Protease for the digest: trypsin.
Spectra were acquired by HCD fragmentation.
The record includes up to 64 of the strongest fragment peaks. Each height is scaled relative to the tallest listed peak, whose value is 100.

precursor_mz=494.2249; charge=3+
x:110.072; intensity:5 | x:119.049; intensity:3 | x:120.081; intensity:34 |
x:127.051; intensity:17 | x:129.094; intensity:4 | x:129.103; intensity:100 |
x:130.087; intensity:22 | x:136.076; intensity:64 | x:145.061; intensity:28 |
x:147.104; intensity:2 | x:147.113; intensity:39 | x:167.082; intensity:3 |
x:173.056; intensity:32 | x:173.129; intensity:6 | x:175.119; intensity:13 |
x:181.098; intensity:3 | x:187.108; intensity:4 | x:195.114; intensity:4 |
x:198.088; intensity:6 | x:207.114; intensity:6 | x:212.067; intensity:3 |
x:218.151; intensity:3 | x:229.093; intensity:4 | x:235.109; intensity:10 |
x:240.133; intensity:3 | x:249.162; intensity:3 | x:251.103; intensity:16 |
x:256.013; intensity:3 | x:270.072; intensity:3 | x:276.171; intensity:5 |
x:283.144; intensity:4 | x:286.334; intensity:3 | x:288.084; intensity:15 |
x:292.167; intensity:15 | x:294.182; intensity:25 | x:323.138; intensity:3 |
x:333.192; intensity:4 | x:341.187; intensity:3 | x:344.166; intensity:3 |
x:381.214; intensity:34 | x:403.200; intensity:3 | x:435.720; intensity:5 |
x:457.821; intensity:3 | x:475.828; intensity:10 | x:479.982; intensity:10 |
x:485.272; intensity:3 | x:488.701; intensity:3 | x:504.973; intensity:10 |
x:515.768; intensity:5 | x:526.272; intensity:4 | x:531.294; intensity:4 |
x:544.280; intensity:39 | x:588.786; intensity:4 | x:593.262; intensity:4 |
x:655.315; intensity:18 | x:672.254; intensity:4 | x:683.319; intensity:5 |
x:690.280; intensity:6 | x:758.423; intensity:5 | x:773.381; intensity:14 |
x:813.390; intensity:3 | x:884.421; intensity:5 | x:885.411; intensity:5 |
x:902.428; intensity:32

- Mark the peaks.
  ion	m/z
y1	147.113
y2	294.182
y3	381.214
y4	544.280
y6	773.381
y7	902.428
y8^2+	515.768
y11^2+	683.319
b2	173.056
b3	288.084
y1-H2O	129.103
y1-NH3	130.087
y2-H2O	276.171
y4-H2O	526.272
y5-NH3	655.315
y7-H2O	884.421
y7-NH3	885.411
y9-NH3^2+	588.786
b3-H2O	270.072
b6-H2O	690.280
a2	145.061
int(SF-CO)	207.114
int(SF)	235.109
int(YS)	251.103
int(YK)	292.167
F immonium	120.081
Y immonium	136.076

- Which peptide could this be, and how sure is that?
  N[Deamidated]GDYKETQYSFK [confident, 99%]

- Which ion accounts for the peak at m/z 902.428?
  m/z 902.428 represents y7, namely the last 7 residues (ETQYSFK), charge 1+.